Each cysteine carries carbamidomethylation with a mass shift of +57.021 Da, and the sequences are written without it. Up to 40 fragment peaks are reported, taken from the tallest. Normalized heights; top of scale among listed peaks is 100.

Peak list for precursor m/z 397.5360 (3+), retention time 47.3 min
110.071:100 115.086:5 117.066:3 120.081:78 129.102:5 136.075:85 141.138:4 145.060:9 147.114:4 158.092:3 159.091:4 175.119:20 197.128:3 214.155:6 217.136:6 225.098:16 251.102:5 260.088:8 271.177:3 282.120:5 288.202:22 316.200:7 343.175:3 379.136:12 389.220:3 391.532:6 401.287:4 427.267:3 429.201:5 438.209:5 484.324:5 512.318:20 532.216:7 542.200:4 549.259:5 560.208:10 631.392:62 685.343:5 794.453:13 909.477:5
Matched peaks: y1 +R at 175.119, y2 +L at 288.202, y3 +L at 401.287, y4 +T[Dehydrated] at 484.324, y5 +F at 631.392, y5(2+) at 316.200, y6 +Y at 794.453, y7 +D at 909.477, b2 +HS at 225.098, b3 +G at 282.120, b5 +DY at 560.208, y1-NH3 at 158.092, y2-NH3 at 271.177, y6-NH3(2+) at 389.220, b4-H2O at 379.136, b5-H2O at 542.200, a5 at 532.216, prec-H2O(3+) at 391.532, SG-CO internal at 117.066, SG internal at 145.060, T[Dehydrated]L internal at 197.128, SGD internal at 260.088, immonium H at 110.071, immonium F at 120.081, immonium Y at 136.075
Sequence: HSGDYFT[Dehydrated]LLR
Est. probability: 90%
Mods: dehydration on T7
Monoisotopic mass: 1189.5880 Da
Explained intensity: 85%
Bond coverage: 8 of 9
Observed mass: 1189.586 Da
Order not fixed by the main ion series: H1-S2

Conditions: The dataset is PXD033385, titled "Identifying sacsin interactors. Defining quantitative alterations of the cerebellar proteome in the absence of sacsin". Organisms in this study: Homo sapiens and Mus musculus. enzyme=trypsin. Fragmented using HCD.